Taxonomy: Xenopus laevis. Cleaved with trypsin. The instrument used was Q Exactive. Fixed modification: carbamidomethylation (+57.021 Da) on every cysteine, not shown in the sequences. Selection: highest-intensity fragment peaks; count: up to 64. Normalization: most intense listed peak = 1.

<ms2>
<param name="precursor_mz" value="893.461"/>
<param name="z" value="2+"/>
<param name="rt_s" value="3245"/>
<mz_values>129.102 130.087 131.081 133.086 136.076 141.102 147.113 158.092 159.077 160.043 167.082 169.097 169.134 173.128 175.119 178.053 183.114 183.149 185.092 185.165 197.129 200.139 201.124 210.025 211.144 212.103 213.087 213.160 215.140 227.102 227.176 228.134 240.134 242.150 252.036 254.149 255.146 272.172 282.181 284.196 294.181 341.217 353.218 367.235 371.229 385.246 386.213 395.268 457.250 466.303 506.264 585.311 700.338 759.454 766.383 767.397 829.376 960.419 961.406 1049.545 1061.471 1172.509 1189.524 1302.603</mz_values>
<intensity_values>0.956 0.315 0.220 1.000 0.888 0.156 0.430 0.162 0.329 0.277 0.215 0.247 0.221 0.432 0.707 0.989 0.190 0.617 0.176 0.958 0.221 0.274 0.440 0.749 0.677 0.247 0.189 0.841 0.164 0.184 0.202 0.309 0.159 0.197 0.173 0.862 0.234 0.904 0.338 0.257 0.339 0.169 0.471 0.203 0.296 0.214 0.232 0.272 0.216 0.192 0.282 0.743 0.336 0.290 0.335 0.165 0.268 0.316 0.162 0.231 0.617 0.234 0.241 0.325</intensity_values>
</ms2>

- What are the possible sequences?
  VIASLLQTMEDQANPR, probability 0.99

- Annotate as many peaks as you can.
  175.119,y1
272.172,y2
386.213,y3
457.250,y4
585.311,y5
700.338,y6
829.376,y7
960.419,y8
1061.471,y9
1189.524,y10
1302.603,y11
213.160,b2
284.196,b3
371.229,b4
158.092,y1-NH3
255.146,y2-NH3
1172.509,y10-NH3
353.218,b4-H2O
466.303,b5-H2O
185.165,a2
385.246,internal IASL

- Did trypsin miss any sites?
  None present.

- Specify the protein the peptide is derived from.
  Importin-5 (kap beta 3, Q7ZTI8), residues 452 to 467; it is shared, with other genes numbering 4.